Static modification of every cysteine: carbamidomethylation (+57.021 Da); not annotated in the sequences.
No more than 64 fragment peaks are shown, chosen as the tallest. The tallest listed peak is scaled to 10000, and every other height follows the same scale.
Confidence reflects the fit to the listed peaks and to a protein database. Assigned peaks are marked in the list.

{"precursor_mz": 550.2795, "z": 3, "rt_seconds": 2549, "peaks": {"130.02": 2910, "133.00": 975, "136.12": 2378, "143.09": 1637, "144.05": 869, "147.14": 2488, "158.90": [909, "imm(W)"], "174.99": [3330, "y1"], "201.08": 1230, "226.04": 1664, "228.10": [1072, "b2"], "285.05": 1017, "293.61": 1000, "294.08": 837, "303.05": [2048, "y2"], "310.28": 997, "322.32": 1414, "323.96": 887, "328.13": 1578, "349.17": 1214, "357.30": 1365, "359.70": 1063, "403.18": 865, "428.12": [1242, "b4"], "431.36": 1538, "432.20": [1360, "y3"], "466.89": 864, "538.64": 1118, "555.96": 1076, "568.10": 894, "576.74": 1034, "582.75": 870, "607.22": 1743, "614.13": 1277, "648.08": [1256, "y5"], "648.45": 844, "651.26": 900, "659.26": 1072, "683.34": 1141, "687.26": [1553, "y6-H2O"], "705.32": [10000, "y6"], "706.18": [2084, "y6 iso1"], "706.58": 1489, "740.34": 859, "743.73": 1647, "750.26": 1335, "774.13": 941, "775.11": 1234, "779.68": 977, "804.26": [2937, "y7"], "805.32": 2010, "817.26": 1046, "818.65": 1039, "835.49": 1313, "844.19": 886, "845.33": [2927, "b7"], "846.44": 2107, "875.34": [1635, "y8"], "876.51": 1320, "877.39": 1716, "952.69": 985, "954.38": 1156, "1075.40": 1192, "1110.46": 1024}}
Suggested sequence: ARVTWCAVGSEEKR (firm, 99%)
Error: +0.9 ppm
Explained intensity: 33%
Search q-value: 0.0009
Protein match: Lactotransferrin (Ltf, P08071)
Protein positions: 361-374
Species: Mus musculus

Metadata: Material from Mus musculus was analysed. Proteolytic enzyme: trypsin. Fragment tolerance: 0.5 m/z.